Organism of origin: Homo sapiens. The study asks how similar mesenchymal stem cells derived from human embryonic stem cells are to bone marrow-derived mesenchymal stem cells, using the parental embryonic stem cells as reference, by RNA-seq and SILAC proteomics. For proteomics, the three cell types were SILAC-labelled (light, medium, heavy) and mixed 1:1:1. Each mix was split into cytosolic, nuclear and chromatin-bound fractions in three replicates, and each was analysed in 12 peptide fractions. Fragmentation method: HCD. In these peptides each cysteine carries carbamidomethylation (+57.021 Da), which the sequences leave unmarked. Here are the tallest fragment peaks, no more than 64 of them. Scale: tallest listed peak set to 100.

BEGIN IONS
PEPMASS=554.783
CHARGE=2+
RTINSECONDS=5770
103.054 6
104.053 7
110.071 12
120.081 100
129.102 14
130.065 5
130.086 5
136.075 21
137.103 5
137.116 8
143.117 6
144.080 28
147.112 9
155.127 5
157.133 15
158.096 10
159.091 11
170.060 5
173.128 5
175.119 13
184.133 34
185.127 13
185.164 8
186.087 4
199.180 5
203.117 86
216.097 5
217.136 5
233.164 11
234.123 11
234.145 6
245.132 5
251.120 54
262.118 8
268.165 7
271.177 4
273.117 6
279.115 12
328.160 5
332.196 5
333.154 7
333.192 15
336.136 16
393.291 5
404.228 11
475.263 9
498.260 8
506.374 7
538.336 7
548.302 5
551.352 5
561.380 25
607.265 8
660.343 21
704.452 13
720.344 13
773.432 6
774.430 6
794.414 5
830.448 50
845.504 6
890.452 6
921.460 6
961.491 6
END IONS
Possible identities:
1. FMGLGQAAWK, probability 99%
Modifications: none; Monoisotopic mass: 1107.5535 Da; Share of listed intensity explained: 41%; Order not shown by the fragments: G5-Q6
Fragment ions:
* 104.05 = Imm-M
* 120.08 = Imm-F
* 129.10 = y1-H2O+
* 130.09 = y1-NH3+
* 147.11 = y1+
* 159.09 = Imm-W
* 251.12 = a2+
* 279.12 = b2+
* 328.16 = int GQAA
* 333.19 = y2+
* 336.14 = b3+
* 404.23 = y3+
* 475.26 = y4+
* 660.34 = y6+
* 773.43 = y7+
* 830.45 = y8+
* 961.49 = y9+